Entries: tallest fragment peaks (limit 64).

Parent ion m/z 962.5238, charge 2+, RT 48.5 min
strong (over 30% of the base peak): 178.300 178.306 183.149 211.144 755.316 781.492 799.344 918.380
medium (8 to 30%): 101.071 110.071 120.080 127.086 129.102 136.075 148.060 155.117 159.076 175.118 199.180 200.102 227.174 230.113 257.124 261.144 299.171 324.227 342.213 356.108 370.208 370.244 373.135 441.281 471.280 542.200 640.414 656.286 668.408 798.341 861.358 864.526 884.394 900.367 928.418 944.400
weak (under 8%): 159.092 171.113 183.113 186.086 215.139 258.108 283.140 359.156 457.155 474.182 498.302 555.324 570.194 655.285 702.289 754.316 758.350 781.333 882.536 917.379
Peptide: KAVAQGLITQEDAQPLLE
Certainty: 90%
Modifications: none
Precursor error: +0.9 ppm
Explained intensity: 16%
Bonds covered: 9 of 17
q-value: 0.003
Assignments:
101.071 Q immonium
148.060 y1
183.113 b2-NH3
261.144 y2
370.244 b4
471.280 y4
498.302 b5
555.324 b6
640.414 a7
668.408 b7
781.492 b8
864.526 b9-H2O
882.536 b9

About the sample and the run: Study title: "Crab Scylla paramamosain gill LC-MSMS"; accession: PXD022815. The analysed material came from Scylla paramamosain. Protease used: trypsin. Precursors were fragmented using HCD; instrument: Orbitrap Fusion Lumos.